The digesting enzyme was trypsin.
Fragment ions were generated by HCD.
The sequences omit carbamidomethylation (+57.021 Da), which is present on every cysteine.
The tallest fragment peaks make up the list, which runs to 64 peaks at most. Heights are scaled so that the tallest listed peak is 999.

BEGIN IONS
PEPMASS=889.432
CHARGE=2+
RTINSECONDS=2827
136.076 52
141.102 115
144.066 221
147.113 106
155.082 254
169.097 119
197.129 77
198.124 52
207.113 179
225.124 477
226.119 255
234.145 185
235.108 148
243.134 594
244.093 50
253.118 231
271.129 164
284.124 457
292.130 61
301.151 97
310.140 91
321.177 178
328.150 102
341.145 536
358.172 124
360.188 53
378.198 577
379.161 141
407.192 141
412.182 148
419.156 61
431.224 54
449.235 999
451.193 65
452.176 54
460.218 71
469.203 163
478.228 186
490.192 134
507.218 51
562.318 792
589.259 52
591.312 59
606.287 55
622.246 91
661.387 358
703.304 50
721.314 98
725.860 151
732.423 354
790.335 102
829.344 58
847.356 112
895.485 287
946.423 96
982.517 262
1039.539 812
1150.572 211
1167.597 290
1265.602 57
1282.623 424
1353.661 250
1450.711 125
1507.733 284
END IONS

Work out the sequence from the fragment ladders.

The precursor ion (m/z 889.432, charge 2+) has a neutral mass of 1776.849 Da.

y series, C-terminal residue first, counted from water plus a proton (19.018):
y1 147.113: +128.095 = K
y2 234.145: +87.032 = S
y3 321.177: +87.032 = S
y4 378.198: +57.021 = G
y5 449.235: +71.037 = A
y6 562.318: +113.083 = L/I
y7 661.387: +99.069 = V
y8 732.423: +71.036 = A
y9 895.485: +163.062 = Y
y10 982.517: +87.032 = S
y11 1039.539: +57.022 = G
y12 1167.597: +128.058 = Q
y13 1282.623: +115.026 = D
y14 1353.661: +71.038 = A
y15 1450.711: +97.050 = P
y16 1507.733: +57.022 = G
The whole peptide (MH+) lies 270.12 above the last y ion, matching an open gap

The b series is read from the N-terminus and starts from a proton (1.007):
b ion 271.129: +270.122 = an open gap
b ion 328.150: +57.021 = G

That gives [270.122 Da]GPADQGSYAVLAGSSK; these steps do not settle the rest. L stands for leucine or isoleucine, which have the same mass.

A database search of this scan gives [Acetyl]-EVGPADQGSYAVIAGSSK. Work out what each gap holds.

[Acetyl]-EV weighs 270.122, for the gap of 270.122.
Whole peptide: calculated 1776.853 Da, measured 1776.849.

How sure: 99%
Annotated peaks: 147.11 y1 | 234.15 y2 | 321.18 y3 | 378.20 y4 | 449.24 y5 | 562.32 y6 | 661.39 y7 | 732.42 y8 | 895.49 y9 | 982.52 y10 | 1039.54 y11 | 1167.60 y12 | 1282.62 y13 | 1353.66 y14 | 1450.71 y15 | 725.86 y15++ | 1507.73 y16 | 271.13 b2 | 328.15 b3 | 360.19 y4-H2O | 431.22 y5-H2O | 1150.57 y12-NH3 | 1265.60 y13-NH3 | 253.12 b2-H2O | 310.14 b3-H2O | 407.19 b4-H2O | 478.23 b5-H2O | 721.31 b7-H2O | 144.07 a1 | 243.13 a2 | 141.10 int(PA-CO) | 155.08 int(GP) | 169.10 int(PA) | 207.11 int(YA-CO) | 226.12 int(GPA) | 235.11 int(YA) | 244.09 int(DQ) | 284.12 int(PAD) | 341.15 int(GPAD) | 379.16 int(GSYA) | 412.18 int(PADQ) | 469.20 int(PADQG) | 136.08 imm Y